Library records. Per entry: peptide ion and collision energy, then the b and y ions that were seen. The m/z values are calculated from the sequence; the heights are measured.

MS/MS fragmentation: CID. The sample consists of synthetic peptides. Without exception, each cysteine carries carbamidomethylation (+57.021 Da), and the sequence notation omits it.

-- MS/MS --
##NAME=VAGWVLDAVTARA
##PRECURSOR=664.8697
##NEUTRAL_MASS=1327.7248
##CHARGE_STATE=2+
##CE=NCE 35
           m/z (Th)  Relative intensity          Annotation
            228.134                 200                  b3
            246.156                 500                  y2
            317.193                1200                  y3
            414.214                 500                  b4
            418.241                3301                  y4
            458.267                 400                y9++
            513.282                 300                  b5
            517.309                1600                  y5
            551.306                 300               y10++
            579.817                2100               y11++
            588.346                 200                  y6
            615.336                 400               y12++
            620.346               10000               b12++
            626.366                 400                  b6
            703.373                 100                  y7
            741.393                 300                  b7
            812.430                1200                  b8
            911.499                2100                  b9
           1012.546                1200                 b10
           1083.583                 400                 b11
           1158.627                1400                 y11

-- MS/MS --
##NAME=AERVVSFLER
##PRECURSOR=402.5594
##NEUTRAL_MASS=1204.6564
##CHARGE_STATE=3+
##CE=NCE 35
           m/z (Th)  Relative intensity          Annotation
            175.119                 588                  y1
            201.087                 588                  b2
            209.126                1176                y3++
            228.632                 588                b4++
            278.166                3824                b5++
            282.661                3824                y4++
            304.162                5588                  y2
            321.682                1764                b6++
            326.177                4412                y5++
            357.188                 882                  b3
            375.711                 588                y6++
            395.216                 882                b7++
            417.246               10000                  y3
            451.758                1764                b8++
            456.257                1470                  b4
            503.296                2058                y8++
            555.325                4412                  b5
            564.314                3824                  y4
            567.817                 588                y9++
            642.357                2352                  b6
            651.346                5588                  y5
            789.425                 882                  b7

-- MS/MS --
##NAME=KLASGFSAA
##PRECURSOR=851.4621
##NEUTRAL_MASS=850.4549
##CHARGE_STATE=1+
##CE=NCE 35
           m/z (Th)  Relative intensity          Annotation
            313.223                 300                  b3
            395.193                 100                  y4
            400.255                 700                  b4
            457.277                 800                  b5
            539.246                 800                  y6
            604.345                6099                  b6
            610.283                1300                  y7
            691.377                4399                  b7
            723.367                 900                  y8
            762.414               10000                  b8

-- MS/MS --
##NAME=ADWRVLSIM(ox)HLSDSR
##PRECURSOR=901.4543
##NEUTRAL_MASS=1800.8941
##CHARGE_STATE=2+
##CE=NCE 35
           m/z (Th)  Relative intensity          Annotation
            262.151                 400                  y2
            714.353                 100                  y6
            808.422               10000               y13++
            861.388                 400                  y7
           1540.758                1000                 b13